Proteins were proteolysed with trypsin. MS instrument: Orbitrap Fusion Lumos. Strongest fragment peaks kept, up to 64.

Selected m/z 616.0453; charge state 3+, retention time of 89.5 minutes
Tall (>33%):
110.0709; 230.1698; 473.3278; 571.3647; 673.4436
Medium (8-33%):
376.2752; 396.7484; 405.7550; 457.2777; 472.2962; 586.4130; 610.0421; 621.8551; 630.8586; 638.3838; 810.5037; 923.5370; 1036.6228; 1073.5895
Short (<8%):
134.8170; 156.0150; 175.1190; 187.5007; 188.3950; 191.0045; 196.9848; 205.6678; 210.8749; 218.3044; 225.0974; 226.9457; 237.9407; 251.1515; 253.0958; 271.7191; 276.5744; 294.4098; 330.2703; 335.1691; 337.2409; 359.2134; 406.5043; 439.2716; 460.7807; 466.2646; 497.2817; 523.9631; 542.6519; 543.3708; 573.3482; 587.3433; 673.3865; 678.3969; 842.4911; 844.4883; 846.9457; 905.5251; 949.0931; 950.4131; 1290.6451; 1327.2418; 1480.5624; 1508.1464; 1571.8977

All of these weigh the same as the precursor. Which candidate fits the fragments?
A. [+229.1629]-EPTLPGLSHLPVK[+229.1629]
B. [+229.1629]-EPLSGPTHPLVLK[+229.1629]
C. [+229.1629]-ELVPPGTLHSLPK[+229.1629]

C fits best.

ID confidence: 99%
Labelled peaks:
376.2752 y1
473.3278 y2
586.4130 y3
673.4436 y4
810.5037 y5
405.7550 y5²⁺
638.3838 y10²⁺
359.2134 b1
472.2962 b2
571.3647 b3
923.5370 b7
1036.6228 b8
587.3433 b9²⁺
630.8586 b10²⁺
396.7484 y5-H2O²⁺
905.5251 b7-H2O
621.8551 b10-H2O²⁺
678.3969 b11-H2O²⁺
543.3708 a3
610.0421 prec-H2O³⁺
225.0974 internal-HS
251.1515 internal-LH
466.2646 internal-PPGTL
110.0709 immonium H
230.1698 cleaved tag